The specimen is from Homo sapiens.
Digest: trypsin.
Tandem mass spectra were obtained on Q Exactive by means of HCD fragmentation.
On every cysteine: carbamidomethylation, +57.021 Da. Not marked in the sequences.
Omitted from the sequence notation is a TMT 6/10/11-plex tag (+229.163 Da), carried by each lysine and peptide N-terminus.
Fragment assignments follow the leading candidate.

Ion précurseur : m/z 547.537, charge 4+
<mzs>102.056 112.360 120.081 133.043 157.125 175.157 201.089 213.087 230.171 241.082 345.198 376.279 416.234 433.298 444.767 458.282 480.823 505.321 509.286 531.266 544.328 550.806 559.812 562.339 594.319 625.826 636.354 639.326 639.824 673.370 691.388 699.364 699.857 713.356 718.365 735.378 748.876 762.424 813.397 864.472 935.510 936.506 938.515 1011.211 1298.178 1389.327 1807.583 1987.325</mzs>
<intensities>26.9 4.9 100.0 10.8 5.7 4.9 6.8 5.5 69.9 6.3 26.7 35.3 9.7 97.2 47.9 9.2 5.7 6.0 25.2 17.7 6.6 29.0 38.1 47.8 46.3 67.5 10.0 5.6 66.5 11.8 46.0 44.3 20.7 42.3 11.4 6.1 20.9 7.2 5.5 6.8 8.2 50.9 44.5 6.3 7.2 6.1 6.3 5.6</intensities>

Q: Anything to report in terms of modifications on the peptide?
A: No, none.

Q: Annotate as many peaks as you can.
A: 120.081 (imm. F) | 433.298 (y2) | 230.171 (tag ion) | 639.824 (b7^2) | 444.767 (b4^2) | 562.339 (y3) | 691.388 (y4) | 713.356 (b8^2) | 559.812 (b6^2) | 376.279 (y1) | 550.806 (b6-18^2) | 102.056 (imm. E) | 509.286 (b5^2) | 748.876 (b9^2) | 531.266 (b3) | 673.370 (y4-18) | 133.043 (imm. C(cam)) | 416.234 (b2) | 762.424 (y5) | 201.089 (int AE) | 544.328 (y3-18) | 813.397 (b10^2)

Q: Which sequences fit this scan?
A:
* ADDKETCFAEEGK [confident]

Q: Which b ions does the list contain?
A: b2, b3, b4, b5, b6, b7, b8, b9 and b10.

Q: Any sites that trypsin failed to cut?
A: Cleavage did not occur after K4; the total is 1.

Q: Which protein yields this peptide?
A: Albumin (ALB, P02768), residues 585 to 597.

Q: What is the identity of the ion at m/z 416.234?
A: m/z 416.234, ion b2, the first 2 residues (AD), charge 1+.